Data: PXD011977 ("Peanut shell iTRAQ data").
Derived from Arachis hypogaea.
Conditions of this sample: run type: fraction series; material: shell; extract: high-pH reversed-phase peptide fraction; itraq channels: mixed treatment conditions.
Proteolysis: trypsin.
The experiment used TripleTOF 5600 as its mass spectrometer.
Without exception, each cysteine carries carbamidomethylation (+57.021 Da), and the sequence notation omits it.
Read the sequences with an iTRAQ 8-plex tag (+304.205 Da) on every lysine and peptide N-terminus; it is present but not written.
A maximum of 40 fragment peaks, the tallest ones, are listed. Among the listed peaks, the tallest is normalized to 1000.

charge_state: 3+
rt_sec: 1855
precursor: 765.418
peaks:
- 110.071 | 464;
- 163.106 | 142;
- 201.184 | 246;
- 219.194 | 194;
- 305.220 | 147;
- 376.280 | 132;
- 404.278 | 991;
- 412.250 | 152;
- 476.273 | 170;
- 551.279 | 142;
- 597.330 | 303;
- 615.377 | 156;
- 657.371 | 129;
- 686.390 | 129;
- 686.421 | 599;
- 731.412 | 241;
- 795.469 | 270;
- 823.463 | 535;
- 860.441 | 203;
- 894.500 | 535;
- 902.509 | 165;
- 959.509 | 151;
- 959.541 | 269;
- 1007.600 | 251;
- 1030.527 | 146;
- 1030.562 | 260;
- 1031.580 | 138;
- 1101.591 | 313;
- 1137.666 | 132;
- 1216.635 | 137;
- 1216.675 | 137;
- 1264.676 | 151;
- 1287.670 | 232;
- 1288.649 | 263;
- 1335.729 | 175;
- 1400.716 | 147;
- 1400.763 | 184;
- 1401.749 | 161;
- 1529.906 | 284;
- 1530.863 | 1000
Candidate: VPNAHAIADAAVESEINLR
Match confidence: very high, 99%
Modified residues: only the fixed ones; Calculated mass: 2293.2333 Da; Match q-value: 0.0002; Order not fixed by the main ion series: P2-N3, S14-R19
Assigned peaks: 731.412 (y6), 860.441 (y7 +E), 959.509 (y8 +V), 1030.562 (y9 +A), 1101.591 (y10 +A), 1216.635 (y11 +D), 1287.670 (y12 +A), 1400.716 (y13 +I), 404.278 (b1 +V), 615.377 (b3 +PN), 686.421 (b4 +A), 823.463 (b5 +H), 894.500 (b6 +A), 1007.600 (b7 +I), 597.330 (b9++ +AD), 1264.676 (b10 +A), 1335.729 (b11 +A), 376.280 (a1), 110.071 (immonium H)